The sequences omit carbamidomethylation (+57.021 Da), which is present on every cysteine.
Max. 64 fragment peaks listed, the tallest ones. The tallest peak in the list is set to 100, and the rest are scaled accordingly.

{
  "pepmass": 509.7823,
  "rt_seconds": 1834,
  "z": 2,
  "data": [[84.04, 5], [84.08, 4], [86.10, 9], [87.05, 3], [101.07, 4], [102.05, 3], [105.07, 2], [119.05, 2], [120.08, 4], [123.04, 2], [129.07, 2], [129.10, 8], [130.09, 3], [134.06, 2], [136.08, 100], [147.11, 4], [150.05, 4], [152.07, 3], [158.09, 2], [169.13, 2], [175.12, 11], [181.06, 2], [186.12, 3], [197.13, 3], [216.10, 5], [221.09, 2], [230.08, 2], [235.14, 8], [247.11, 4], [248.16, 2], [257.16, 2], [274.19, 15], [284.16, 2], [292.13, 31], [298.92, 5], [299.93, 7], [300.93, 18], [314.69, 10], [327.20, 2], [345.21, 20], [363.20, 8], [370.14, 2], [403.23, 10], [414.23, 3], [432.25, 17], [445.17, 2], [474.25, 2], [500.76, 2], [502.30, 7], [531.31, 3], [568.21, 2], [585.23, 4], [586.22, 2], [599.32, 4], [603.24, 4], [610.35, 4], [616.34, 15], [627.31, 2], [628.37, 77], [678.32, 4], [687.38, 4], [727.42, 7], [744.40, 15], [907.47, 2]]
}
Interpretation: AGYVPVSPTK
P(correct): 0.99
Runners-up: none in contention
Elemental formula: C47H75N11O14 | Monoisotopic mass: 1017.5495 Da | Precursor error: +0.5 ppm | Intensity explained: 58% | Bonds covered: 8 of 9 | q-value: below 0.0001 | Taxon: Pisum sativum | Measured neutral mass: 1017.550 Da | Order taken from the database: A1-G2
Marked peaks: {"84.08": "imm. K-NH3", "101.07": "a2", "129.07": "b2", "129.10": "y1-H2O", "130.09": "y1-NH3", "136.08": "imm. Y", "147.11": "y1", "169.13": "VP-CO internal", "197.13": "VP internal", "221.09": "GY internal", "248.16": "y2", "284.16": "PVS internal", "292.13": "b3", "314.69": "y6^2+", "327.20": "y3-H2O", "345.21": "y3", "414.23": "y4-H2O", "432.25": "y4", "531.31": "y5", "610.35": "y6-H2O", "628.37": "y6"}

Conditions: Organism: Lathyrus oleraceus. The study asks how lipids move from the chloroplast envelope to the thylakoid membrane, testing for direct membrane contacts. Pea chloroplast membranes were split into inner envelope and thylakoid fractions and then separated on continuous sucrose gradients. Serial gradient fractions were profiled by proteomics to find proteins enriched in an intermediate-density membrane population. Conditions of this sample: material: chloroplast membrane fraction; extract: sucrose gradient membrane fraction, in-gel tryptic digest. The sample was digested using trypsin. MS/MS acquired on Orbitrap Eclipse.